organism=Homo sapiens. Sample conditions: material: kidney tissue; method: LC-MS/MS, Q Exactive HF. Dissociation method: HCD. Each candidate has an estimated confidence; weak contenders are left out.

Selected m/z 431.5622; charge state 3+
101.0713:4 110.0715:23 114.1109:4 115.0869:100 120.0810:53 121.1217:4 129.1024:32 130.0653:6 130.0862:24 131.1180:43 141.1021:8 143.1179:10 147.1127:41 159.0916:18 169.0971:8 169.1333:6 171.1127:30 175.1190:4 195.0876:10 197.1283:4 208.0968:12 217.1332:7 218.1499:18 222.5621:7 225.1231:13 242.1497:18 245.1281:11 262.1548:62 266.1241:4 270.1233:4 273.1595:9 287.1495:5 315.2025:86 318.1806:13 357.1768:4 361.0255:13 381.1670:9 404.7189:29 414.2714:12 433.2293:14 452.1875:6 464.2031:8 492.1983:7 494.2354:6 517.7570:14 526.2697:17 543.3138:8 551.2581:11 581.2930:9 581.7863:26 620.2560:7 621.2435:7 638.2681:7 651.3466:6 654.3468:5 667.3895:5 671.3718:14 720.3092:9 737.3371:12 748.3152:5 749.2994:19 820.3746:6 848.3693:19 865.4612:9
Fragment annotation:
147.1127 → y1 +K
218.1499 → y2 +A
315.2025 → y3 +P
414.2714 → y4 +V
543.3138 → y5 +E
671.3718 → y6 +Q
404.7189 → y7 2+ +H
433.2293 → y8 2+ +G
526.2697 → y9 2+ +W
242.1497 → b2 +LQ
129.1024 → y1-H2O
130.0862 → y1-NH3
654.3468 → y6-NH3
517.7570 → y9-NH3 2+
581.2930 → y10-H2O 2+
581.7863 → y10-NH3 2+
225.1231 → b2-NH3
357.1768 → int QEV
381.1670 → int WGH
452.1875 → int GHQE
494.2354 → int HQEV
101.0713 → Imm-Q
110.0715 → Imm-H
159.0916 → Imm-W
Proposed peptide: LQWGHQEVPAK [confident, 99%]
Chemical formula: C59H89N17O16 | Error: -2.0 ppm | Bond coverage: 9 of 10 | Neutral mass: 1291.665 Da